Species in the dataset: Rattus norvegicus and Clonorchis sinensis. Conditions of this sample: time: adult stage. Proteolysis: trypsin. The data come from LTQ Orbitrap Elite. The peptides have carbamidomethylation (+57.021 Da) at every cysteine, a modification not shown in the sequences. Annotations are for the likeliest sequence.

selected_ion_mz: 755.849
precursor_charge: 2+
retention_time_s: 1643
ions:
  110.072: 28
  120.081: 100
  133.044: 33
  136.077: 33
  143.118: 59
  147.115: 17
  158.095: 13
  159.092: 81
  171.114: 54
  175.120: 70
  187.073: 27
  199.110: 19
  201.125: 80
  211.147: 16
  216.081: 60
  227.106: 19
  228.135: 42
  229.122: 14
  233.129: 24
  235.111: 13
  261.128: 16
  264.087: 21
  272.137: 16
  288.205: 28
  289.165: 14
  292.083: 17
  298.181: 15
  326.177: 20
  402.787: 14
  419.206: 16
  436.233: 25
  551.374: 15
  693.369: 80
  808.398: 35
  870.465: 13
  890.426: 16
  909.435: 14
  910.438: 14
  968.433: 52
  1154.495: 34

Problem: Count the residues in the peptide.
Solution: Peptide length = 13 residues.

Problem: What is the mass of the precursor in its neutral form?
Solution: Neutral mass: 1509.683 Da; formula: (m/z − 1.00728) × 2.

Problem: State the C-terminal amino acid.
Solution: R (arginine).

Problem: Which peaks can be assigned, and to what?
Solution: y_1 +R 175.120 | y_2 +N 289.165 | y_3 +F 436.233 | y_6 +GTV 693.369 | y_7 +D 808.398 | y_8 +C 968.433 | b_2 +GL 171.114 | b_3 +G 228.135 | y_1-NH3 158.095 | y_2-NH3 272.137 | y_3-NH3 419.206 | a_2 143.118 | internal GE 187.073 | internal TV 201.125 | F immonium 120.081 | C(cam) immonium 133.044 | W immonium 159.092

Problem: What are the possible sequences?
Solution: {"GLGEWCDGTVFNR": "high"}

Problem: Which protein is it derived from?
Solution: Uncharacterized protein (CLF_101970, H2KPG9, Clonorchis sinensis), residues 26 to 38.

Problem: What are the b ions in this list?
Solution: b2 and b3.

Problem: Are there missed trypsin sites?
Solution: Zero missed sites.